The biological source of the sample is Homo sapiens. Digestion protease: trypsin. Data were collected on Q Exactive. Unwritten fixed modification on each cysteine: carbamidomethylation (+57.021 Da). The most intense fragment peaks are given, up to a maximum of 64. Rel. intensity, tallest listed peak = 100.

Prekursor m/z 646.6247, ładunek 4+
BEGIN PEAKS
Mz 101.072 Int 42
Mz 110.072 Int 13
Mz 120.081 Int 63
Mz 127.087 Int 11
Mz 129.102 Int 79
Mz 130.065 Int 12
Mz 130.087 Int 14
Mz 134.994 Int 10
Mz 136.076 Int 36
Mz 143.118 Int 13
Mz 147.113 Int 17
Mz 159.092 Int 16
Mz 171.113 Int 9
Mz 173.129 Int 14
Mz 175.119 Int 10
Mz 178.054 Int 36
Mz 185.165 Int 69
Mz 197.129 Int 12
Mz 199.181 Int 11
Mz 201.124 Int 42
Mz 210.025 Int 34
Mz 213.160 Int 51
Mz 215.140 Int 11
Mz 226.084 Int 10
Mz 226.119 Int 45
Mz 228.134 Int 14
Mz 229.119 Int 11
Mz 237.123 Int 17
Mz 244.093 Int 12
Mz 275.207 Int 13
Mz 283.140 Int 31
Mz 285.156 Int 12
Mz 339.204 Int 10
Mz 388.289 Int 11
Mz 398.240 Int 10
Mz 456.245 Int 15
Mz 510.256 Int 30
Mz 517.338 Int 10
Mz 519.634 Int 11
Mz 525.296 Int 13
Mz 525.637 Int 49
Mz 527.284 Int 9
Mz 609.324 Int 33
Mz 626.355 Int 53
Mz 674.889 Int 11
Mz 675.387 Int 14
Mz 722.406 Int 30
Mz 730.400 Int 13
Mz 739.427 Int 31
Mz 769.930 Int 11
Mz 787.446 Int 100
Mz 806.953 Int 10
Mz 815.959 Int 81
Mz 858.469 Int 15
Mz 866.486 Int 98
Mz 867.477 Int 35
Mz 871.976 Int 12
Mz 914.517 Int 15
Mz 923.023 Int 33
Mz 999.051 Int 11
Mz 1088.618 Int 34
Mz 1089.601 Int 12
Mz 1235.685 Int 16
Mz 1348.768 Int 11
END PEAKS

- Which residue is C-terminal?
  K, that is, lysine.

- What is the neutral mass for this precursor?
  In daltons, 2582.470, from (m/z − 1.00728) × 4.

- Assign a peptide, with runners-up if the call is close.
  IVENLGILTGPQLFSLNKEELKK (prob. 99%)

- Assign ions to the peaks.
  787.446 is y13++; 866.486 is y15++; 815.959 is y14++; 129.102 is y1-H2O+; 185.165 is a2+; 120.081 is imm(F); 626.355 is b6+; 213.160 is b2+; 226.119 is internal-PQ; 101.072 is imm(Q); 201.124 is internal-SL; 1088.618 is y9+; 923.023 is y16++; 609.324 is b6-NH3+; 739.427 is b7+; 283.140 is internal-GPQ; 722.406 is b7-NH3+; 147.113 is y1+; 1235.685 is b12+; 914.517 is y16-NH3++; 456.245 is b4+; 173.129 is internal-SL-CO; 228.134 is internal-NL; 675.387 is y11++ iso1; 130.087 is y1-NH3+; 730.400 is y12-NH3++; 143.118 is internal-LG-CO; 275.207 is y2+; 525.296 is y13+++; 244.093 is internal-EN; 1089.601 is b20-H2O++; 285.156 is internal-NLG; 197.129 is internal-LT-H2O; 229.119 is internal-VE; 1348.768 is b13+; 388.289 is y3+; 999.051 is y18-H2O++; 674.889 is y11++; 215.140 is internal-LT; 398.240 is internal-NLGI; 806.953 is y14-H2O++; 517.338 is y4+; 171.113 is internal-LG

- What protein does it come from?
  Epidermal growth factor receptor kinase substrate 8-like protein 2 (EPS8L2, Q9H6S3), residues 646 to 668.

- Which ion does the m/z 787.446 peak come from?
  The ion y13++ gives the peak at m/z 787.446; it corresponds to the last 13 residues (PQLFSLNKEELKK), charge 2+.

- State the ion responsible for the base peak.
  Assignment for m/z 787.446: y13++, i.e. the last 13 residues (PQLFSLNKEELKK), charge 2+.

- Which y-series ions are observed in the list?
  y1, y2, y3, y4, y9, y11, y13, y14, y15 and y16.